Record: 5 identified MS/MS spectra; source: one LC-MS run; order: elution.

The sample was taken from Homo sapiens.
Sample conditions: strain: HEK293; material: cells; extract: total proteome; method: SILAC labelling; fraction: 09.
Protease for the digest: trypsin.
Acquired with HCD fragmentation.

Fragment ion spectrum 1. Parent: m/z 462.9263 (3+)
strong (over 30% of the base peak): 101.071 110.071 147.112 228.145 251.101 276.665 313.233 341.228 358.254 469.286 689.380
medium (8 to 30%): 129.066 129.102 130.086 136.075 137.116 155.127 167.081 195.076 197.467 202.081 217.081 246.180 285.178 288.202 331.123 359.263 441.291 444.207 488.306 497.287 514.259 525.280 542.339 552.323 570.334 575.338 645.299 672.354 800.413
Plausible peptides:
#1 RALQTQNSEIVK | 99%
Peak assignments: {"imm(Q)": 101.071, "y_1-H2O": 129.102, "y_1-NH3": 130.086, "y_1": 147.112, "int. NS": 202.081, "int. SE": 217.081, "b_2": 228.145, "y_2": 246.180, "b_5-H2O²⁺": 276.665, "a_3": 313.233, "int. NSE": 331.123, "b_3": 341.228, "y_3": 359.263, "a_4": 441.291, "int. NSEI": 444.207, "b_4": 469.286, "y_4": 488.306, "a_5": 542.339, "b_5-H2O": 552.323, "b_5": 570.334, "y_5": 575.338, "y_6-NH3": 672.354, "y_6": 689.380, "y_7-NH3": 800.413}

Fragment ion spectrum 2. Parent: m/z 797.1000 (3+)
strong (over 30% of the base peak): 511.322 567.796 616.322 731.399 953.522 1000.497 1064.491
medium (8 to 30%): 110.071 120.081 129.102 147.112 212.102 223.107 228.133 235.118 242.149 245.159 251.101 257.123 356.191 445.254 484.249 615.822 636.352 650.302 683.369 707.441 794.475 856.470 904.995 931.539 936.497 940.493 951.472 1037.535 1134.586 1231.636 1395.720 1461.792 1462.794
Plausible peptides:
#1 GGLQQPPHLPAGPHAHSPVPPGIK | 90%
Peak assignments: {"imm(H)": 110.071, "y_1-H2O": 129.102, "y_1": 147.112, "b_3": 228.133, "int. PH": 235.118, "int. LQ": 242.149, "int. QQ": 257.123, "b_4": 356.191, "int. PPHL": 445.254, "b_5": 484.249, "y_5": 511.322, "y_7": 707.441, "y_15²⁺": 731.399, "y_8": 794.475, "y_17²⁺": 856.470, "y_18²⁺": 904.995, "y_9": 931.539, "y_19²⁺": 953.522, "y_15": 1461.792, "y_15 isotope": 1462.794}

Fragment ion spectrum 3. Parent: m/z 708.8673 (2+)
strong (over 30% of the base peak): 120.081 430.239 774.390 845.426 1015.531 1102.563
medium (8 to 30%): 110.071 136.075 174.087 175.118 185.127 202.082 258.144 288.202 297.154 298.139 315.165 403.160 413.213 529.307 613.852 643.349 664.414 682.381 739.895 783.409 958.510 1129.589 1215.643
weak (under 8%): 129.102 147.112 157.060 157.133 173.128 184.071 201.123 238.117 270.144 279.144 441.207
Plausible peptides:
#1 NSLSGIAMNVPASR | 99%
Peak assignments: {"int. IA-CO": 157.133, "int. SL-CO": 173.128, "a_2": 174.087, "y_1": 175.118, "b_2-H2O": 184.071, "int. IA": 185.127, "int. SL": 201.123, "b_2": 202.082, "int. LSG": 258.144, "b_3-H2O": 297.154, "b_3-NH3": 298.139, "b_3": 315.165, "y_4-NH3": 413.213, "y_4": 430.239, "b_5-H2O": 441.207, "y_5": 529.307, "y_8": 845.426, "y_9": 958.510, "y_10": 1015.531, "y_11": 1102.563, "y_12": 1215.643}

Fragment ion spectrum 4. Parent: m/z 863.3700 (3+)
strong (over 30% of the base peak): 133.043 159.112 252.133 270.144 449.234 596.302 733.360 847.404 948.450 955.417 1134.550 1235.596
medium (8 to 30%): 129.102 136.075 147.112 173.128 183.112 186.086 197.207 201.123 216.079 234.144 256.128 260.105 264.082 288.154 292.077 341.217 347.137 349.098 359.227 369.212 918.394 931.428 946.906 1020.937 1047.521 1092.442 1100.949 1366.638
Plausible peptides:
#1 LSSVC[+57.0215]MGQEDNMTSVTNHFSQSK isolated at M+1 | 90%
Peak assignments: {"y_1-H2O": 129.102, "imm(C(cam))": 133.043, "y_1": 147.112, "a_2": 173.128, "b_2-H2O": 183.112, "int. GQ": 186.086, "b_2": 201.123, "y_2": 234.144, "int. VC[+57.0215]": 260.105, "int. C[+57.0215]M-CO": 264.082, "b_3-H2O": 270.144, "b_3": 288.154, "int. C[+57.0215]M": 292.077, "int. SVC[+57.0215]": 347.137, "int. C[+57.0215]MG": 349.098, "b_4-H2O": 369.212, "y_4": 449.234, "y_5": 596.302, "y_6": 733.360, "y_7": 847.404, "y_16-NH3²⁺": 918.394, "y_8-NH3": 931.428, "y_17-NH3²⁺": 946.906, "y_8": 948.450, "y_17²⁺": 955.417, "y_18²⁺": 1020.937, "y_9": 1047.521, "y_19-NH3²⁺": 1092.442, "y_19²⁺": 1100.949, "y_10": 1134.550, "y_11": 1235.596, "y_12": 1366.638}

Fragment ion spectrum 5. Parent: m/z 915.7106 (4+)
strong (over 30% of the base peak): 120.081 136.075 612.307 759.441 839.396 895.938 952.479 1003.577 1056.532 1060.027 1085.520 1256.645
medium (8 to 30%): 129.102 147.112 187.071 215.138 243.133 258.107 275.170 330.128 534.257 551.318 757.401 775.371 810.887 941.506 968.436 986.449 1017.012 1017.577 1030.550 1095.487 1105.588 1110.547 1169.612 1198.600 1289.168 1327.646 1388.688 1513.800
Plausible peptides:
#1 RQAGELDESVLELTSQILGANPDFATLWNC[+57.0215]RR | 90%
Peak assignments: {"imm(F)": 120.081, "int. GE": 187.071, "int. LT": 215.138, "int. EL": 243.133, "int. AGE": 258.107, "b_10-H2O²⁺": 534.257, "y_9²⁺": 612.307, "y_12²⁺": 775.371, "y_13²⁺": 810.887, "y_14²⁺": 839.396, "y_15²⁺": 895.938, "y_16²⁺": 952.479, "b_9-H2O": 968.436, "b_9": 986.449, "y_18²⁺": 1060.027, "b_10": 1085.520, "y_19²⁺": 1110.547, "b_11": 1198.600, "b_12": 1327.646}